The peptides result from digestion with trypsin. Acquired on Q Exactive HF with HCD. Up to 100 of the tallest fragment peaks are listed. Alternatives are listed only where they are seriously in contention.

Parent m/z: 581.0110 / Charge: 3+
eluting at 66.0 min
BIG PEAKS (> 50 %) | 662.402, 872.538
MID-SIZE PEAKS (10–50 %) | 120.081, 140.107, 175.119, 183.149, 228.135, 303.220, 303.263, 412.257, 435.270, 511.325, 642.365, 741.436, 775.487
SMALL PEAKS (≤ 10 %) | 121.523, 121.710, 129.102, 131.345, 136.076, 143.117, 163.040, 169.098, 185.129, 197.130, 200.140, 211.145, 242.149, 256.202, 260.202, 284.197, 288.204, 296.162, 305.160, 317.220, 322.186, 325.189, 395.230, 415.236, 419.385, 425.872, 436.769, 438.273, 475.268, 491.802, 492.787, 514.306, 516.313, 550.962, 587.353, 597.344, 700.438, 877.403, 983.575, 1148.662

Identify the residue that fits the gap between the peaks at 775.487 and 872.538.
Here the gap is 97.051, a match for proline (P) with its residue mass of 97.053.

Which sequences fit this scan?
1. VQK(prop)VMVQPINLIFR 0.90

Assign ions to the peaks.
872.538  y7
662.402  y5
642.365  b5
511.325  b4
412.257  b3
175.119  y1
183.149  internal PI-CO
775.487  y6
120.081  immonium F
228.135  b2
435.270  y3
741.436  b6
322.186  y2
211.145  internal PI
325.189  internal VQP
436.769  y7^2+
983.575  y8-NH3
395.230  b3-NH3
438.273  internal VQPI
597.344  b10^2+
284.197  internal K(prop)V
305.160  y2-NH3
200.140  a2
415.236  internal K(prop)VM
475.268  b8-NH3^2+
514.306  internal K(prop)VMV
256.202  internal K(prop)V-CO

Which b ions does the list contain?
b2, b3, b4, b5, b6 and b10.

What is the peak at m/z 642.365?
What appears at m/z 642.365 is b5, namely the first 5 residues (VQKVM), charge 1+.